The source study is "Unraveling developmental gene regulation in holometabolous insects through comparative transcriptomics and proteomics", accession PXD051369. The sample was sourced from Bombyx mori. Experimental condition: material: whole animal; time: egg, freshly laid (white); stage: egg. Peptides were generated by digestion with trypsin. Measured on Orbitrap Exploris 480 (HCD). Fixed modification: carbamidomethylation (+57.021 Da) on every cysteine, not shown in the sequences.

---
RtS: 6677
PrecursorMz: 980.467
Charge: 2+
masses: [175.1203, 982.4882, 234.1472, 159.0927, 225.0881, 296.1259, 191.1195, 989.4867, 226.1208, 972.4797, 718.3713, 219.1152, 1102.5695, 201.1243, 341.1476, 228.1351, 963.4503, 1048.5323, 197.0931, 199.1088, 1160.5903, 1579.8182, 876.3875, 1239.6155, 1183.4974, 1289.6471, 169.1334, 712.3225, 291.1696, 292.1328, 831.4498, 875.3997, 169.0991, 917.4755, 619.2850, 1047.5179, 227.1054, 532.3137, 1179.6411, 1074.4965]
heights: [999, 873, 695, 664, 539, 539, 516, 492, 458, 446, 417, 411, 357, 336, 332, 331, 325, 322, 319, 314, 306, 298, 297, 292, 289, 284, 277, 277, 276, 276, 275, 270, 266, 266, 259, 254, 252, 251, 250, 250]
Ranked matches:
- AFESWTHLLYFTDDSK | tentative
- VAASHAEACMGRMRAWR | speculative
Fragment annotation under the best match:
159.0927 Imm-W
191.1195 a2
219.1152 b2
234.1472 y2
712.3225 y6